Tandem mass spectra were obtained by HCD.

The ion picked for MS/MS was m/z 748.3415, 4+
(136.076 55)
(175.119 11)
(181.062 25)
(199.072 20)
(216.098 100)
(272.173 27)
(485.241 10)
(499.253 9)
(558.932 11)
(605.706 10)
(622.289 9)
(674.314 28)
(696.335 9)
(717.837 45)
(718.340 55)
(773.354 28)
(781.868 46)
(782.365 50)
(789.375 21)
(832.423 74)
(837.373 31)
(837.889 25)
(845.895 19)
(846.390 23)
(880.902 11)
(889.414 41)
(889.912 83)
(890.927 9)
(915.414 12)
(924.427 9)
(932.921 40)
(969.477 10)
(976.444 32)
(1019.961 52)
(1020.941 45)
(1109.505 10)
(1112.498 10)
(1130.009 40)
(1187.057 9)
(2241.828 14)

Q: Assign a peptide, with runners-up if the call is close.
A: SQSQSTLGYSSSSQQSSQYHPSHQAHR
Certainty: very strong, 99%
Other candidates: nothing close

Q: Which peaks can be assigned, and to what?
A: 175.119 (y1), 832.423 (y7), 969.477 (y8), 485.241 (y8^2), 674.314 (y11^2), 717.837 (y12^2), 781.868 (y13^2), 845.895 (y14^2), 889.414 (y15^2), 932.921 (y16^2), 622.289 (y16^3), 976.444 (y17^2), 1019.961 (y18^2), 1130.009 (y20^2), 216.098 (b2), 789.375 (b8), 718.340 (y6-17), 773.354 (y13-17^2), 837.373 (y14-17^2), 880.902 (y15-17^2), 924.427 (y16-17^2), 199.072 (b2-17), 136.076 (immonium Y), 782.365 (y13^2 13C), 846.390 (y14^2 13C), 889.912 (y15^2 13C)

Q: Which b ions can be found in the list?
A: b2 and b8.